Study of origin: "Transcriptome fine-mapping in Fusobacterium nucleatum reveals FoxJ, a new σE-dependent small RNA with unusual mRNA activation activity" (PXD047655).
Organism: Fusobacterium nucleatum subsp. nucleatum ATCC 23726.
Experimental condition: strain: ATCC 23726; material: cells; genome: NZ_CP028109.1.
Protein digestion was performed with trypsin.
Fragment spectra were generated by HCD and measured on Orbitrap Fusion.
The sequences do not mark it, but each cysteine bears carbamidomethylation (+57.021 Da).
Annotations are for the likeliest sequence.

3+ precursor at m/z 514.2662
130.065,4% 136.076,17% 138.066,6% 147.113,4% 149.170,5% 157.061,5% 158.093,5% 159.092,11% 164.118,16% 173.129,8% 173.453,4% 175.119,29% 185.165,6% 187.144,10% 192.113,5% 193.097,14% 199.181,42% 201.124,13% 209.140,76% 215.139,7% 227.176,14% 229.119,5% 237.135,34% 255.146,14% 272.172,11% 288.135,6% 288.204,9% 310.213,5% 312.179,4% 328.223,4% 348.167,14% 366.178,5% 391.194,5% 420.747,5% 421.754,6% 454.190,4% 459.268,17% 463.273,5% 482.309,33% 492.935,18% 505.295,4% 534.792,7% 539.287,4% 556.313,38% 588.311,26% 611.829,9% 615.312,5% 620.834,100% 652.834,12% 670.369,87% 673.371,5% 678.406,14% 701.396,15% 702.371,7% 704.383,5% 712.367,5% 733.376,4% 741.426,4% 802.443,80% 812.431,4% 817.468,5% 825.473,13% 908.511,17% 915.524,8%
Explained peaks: 158.093 (y1-NH3); 159.092 (immonium W); 175.119 (y1); 209.140 (a2); 237.135 (b2); 255.146 (y2-NH3); 272.172 (y2); 348.167 (b3-H2O); 366.178 (b3); 421.754 (y7++); 482.309 (y4); 492.935 (p-CH4SO+++); 556.313 (y9-CH4SO++); 588.311 (y9++); 620.834 (y10-CH4SO++); 652.834 (y10++); 670.369 (y11-CH4SO++); 678.406 (y6-NH3); 702.371 (y11++); 825.473 (y7-NH3)
Peptide call: HVEWM(+15.99)FGRPIPR
Reliability: 99%
PTMs: oxidation on M5 | Monoisotopic mass: 1539.7769 Da | Error: -0.1 ppm | Share of listed intensity explained: 56% | Cleavages seen: 7 of 11 | Protein match: Uncharacterized protein (HMPREF0397_0245, D5RAL0) | Species: Fusobacterium nucleatum | Observed mass: 1539.777 Da | Order taken from the database: W4-M5, F6-R8, P9-I10
Probable second peptide in the scan: IITLEGNIR/2 at m/z 514.81, with 227.176 (b2); 288.204 (y2); 328.223 (b3); 459.268 (y4); 701.396 (y6); 802.443 (y7); 915.524 (y8)